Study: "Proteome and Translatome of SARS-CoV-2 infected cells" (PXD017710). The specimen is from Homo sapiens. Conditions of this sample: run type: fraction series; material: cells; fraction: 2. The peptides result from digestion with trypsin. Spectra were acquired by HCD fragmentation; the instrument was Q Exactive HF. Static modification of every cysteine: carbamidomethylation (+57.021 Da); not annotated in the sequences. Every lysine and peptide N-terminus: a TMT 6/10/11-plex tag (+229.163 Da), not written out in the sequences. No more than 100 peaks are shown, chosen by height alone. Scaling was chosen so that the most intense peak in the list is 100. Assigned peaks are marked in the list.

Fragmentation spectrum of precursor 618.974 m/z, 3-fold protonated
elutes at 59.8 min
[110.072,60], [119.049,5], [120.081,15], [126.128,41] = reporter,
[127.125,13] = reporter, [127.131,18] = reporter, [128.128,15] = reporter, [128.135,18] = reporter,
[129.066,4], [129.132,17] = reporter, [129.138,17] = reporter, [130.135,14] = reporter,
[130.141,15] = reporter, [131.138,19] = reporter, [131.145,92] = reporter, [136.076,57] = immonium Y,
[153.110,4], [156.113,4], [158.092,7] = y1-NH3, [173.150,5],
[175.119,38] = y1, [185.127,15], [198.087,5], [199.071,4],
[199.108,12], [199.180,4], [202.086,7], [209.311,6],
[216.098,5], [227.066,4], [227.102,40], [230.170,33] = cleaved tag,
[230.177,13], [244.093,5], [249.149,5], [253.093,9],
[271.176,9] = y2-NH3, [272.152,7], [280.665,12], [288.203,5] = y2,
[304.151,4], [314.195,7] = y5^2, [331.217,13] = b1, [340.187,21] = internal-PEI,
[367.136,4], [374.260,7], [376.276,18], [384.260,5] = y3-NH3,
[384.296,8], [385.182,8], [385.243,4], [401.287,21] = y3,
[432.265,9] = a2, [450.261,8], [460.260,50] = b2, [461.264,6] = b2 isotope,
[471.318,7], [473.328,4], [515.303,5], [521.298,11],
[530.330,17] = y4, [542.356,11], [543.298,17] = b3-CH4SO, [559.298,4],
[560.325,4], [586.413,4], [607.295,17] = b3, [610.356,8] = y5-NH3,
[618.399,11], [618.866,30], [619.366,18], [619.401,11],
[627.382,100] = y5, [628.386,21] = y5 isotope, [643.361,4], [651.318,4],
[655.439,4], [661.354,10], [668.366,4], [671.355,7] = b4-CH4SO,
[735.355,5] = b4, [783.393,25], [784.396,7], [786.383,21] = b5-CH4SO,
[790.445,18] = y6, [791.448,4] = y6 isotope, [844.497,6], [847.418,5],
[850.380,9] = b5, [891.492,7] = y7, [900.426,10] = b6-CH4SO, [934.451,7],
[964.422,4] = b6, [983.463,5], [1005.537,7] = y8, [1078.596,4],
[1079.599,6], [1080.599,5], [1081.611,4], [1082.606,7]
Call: TEM[+15.9949]QDNTYPEILR
Confidence: 99%
Lower-ranked matches: none found
Modifications: oxidation on M3
Monoisotopic mass: 1853.9032 Da
Matched intensity: 61%
Bonds covered: 12 of 12
Source protein: ATP-dependent RNA helicase DHX15 (DHX15, O43143)
Location: 492-504
Taxon: Homo sapiens
Observed mass: 1853.900 Da